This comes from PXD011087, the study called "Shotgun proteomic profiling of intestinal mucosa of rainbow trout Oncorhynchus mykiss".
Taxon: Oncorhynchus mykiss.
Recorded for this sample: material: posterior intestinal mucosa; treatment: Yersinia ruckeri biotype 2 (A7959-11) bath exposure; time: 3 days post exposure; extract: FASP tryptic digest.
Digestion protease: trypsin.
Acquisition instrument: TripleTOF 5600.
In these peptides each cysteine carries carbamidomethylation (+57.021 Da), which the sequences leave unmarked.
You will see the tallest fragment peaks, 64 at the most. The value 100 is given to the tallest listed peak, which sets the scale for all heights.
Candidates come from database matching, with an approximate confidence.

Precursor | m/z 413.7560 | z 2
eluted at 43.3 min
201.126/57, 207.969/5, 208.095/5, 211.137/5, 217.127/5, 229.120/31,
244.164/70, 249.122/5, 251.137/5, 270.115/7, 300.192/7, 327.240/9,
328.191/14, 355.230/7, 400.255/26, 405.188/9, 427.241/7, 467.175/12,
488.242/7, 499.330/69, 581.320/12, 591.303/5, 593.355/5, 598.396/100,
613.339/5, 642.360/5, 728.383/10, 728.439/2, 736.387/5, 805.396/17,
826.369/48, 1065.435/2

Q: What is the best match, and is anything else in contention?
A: DLVVGVPK
Conf.: confident, 98%
Next best: -

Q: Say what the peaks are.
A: 598.396 y6, 244.164 y2, 499.330 y5, 201.126 a2, 229.120 b2, 400.255 y4, 328.191 b3, 300.192 a3

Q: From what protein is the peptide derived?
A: NAD(P) transhydrogenase, mitochondrial (A0A8C7SP95), residues 51 to 58 (not unique: other genes encoding it, 16).

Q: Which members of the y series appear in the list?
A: y2, y4, y5 and y6.

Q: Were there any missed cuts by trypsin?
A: The peptide contains none.